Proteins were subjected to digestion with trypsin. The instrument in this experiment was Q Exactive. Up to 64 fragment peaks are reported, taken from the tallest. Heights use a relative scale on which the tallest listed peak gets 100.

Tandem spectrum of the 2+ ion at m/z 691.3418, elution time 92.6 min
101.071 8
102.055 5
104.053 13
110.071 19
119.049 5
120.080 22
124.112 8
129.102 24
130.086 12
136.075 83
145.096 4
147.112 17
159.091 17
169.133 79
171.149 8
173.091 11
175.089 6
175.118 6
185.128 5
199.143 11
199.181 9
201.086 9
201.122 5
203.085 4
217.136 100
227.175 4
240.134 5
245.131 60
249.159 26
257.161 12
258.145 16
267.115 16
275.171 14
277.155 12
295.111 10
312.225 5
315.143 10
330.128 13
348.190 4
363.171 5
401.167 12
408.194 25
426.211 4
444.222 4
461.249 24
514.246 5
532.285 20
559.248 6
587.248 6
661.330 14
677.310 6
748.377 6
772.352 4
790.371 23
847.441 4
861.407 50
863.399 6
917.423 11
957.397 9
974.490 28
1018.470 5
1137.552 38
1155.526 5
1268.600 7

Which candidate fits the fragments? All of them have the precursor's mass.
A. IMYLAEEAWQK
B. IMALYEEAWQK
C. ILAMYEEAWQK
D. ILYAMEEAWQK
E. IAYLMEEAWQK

Option A, IMYLAEEAWQK.

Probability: 99%
Ion assignments: y1 (147.11), y2 (275.17), y3 (461.25), y4 (532.29), y5 (661.33), y6 (790.37), y7 (861.41), y8 (974.49), y9 (1137.55), y10 (1268.60), b2 (245.13), b3 (408.19), y1-18 (129.10), y1-17 (130.09), y2-18 (257.16), y2-17 (258.15), y3-17 (444.22), a2 (217.14), internal AE-28 (173.09), internal LA (185.13), internal AE (201.09), internal YL-28 (249.16), internal MY-28 (267.12), internal YL (277.16), internal MY (295.11), internal WQ (315.14), internal AEE (330.13), internal YLA (348.19), internal AEEA (401.17), immonium Q (101.07), immonium E (102.06), immonium M (104.05), immonium Y (136.08), immonium W (159.09)